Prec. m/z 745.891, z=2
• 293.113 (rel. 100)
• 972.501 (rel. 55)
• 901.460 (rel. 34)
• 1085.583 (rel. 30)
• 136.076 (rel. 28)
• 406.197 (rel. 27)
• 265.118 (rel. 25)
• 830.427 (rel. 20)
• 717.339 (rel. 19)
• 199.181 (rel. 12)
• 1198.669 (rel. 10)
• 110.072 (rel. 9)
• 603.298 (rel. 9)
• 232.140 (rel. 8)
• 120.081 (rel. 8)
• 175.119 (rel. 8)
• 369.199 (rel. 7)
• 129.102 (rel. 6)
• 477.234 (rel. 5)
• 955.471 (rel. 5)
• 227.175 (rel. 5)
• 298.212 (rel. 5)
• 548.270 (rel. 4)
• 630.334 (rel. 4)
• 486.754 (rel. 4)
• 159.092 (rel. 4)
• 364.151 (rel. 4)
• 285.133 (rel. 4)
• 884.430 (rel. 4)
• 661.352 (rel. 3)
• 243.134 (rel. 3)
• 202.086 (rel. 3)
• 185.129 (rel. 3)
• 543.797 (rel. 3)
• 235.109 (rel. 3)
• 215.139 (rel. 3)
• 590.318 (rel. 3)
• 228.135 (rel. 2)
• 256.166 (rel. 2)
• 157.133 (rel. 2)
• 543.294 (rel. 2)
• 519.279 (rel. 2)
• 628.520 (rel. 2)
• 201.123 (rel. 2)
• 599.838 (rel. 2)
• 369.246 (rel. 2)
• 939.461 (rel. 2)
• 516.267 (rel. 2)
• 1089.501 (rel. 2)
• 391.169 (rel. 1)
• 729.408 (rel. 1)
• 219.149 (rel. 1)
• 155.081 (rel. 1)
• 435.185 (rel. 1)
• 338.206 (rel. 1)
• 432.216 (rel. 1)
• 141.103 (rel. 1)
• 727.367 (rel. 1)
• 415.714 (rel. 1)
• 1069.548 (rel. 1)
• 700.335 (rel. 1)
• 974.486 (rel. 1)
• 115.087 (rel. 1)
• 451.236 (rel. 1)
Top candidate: YEIIAALNSFHGR
Assignment confidence: firm, 99%
Modified residues: none | Chemical formula: C68H103N19O19 | Theoretical neutral mass: 1489.7678 Da | Intensity explained: 89% | Backbone bonds with an ion: 11 of 12 | Measured neutral mass: 1489.767 Da | Residues whose order the peaks leave open: Y1-E2
Peak labels: 175.119 = y1 | 232.140 = y2 | 369.199 = y3 | 516.267 = y4 | 603.298 = y5 | 717.339 = y6 | 830.427 = y7 | 415.714 = y7^2 | 901.460 = y8 | 451.236 = y8^2 | 972.501 = y9 | 486.754 = y9^2 | 1085.583 = y10 | 543.294 = y10^2 | 1198.669 = y11 | 599.838 = y11^2 | 293.113 = b2 | 406.197 = b3 | 519.279 = b4 | 590.318 = b5 | 661.352 = b6 | 884.430 = y8-NH3 | 955.471 = y9-NH3 | 265.118 = a2 | 157.133 = internal-IA-CO | 185.129 = internal-IA | 199.181 = internal-II-CO | 215.139 = internal-EI-CO | 227.175 = internal-II | 228.135 = internal-LN | 235.109 = internal-SF | 243.134 = internal-EI | 256.166 = internal-IAA | 285.133 = internal-FH | 298.212 = internal-IIA | 110.072 = immonium H | 120.081 = immonium F | 136.076 = immonium Y

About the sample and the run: Proteolysis: trypsin. Spectra from Q Exactive.